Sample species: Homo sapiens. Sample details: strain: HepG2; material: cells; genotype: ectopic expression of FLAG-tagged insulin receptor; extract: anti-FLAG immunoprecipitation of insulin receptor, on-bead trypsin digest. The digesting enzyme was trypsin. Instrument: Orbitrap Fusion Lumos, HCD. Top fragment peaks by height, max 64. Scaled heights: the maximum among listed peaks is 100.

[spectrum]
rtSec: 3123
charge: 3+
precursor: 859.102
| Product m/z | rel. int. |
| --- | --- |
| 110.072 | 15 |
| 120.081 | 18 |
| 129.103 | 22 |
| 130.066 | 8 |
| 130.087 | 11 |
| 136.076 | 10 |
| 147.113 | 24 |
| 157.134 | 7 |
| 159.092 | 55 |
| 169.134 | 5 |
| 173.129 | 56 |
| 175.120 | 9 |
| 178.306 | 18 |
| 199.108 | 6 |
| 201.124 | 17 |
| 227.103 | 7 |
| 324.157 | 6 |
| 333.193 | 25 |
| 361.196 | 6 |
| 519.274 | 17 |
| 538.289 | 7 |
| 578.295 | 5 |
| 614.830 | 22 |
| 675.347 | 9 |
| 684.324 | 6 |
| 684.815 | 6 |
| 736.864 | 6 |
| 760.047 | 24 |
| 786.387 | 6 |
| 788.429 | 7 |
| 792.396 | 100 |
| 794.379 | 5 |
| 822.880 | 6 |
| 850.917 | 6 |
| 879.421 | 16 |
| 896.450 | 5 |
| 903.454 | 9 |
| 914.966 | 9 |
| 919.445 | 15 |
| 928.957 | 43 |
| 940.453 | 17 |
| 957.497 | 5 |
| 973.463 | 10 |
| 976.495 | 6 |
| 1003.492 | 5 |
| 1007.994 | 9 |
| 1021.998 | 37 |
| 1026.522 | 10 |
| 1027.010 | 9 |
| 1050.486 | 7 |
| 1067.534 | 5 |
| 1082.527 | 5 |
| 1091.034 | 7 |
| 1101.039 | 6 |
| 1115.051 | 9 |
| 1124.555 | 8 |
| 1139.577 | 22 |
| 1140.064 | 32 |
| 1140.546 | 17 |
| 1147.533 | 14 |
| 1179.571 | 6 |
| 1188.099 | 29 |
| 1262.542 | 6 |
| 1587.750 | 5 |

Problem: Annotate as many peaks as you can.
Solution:
y19^3	792.396
a2	173.129
imm. W	159.092
y19^2	1188.099
y2	333.193
y1	147.113
y18^3	760.047
y9^2	614.830
y1-H2O	129.103
y18^2	1139.577
y3	519.274
b2	201.124
imm. H	110.072
y14^2	919.445
y1-NH3	130.087
y16^2	1026.522
int. PPETLH	675.347
y17^2	1091.034
int. PPETL	538.289
int. PPE	324.157
y11^2	736.864
y13^2	850.917
y19-NH3^2	1179.571
y12^2	794.379
y12	1587.750
int. PETLH	578.295
y17-NH3^2	1082.527

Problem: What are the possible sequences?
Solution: TVPPETLHIDEDDRPELVWWK
Estimated probability: 99%
Alternative assignments: none close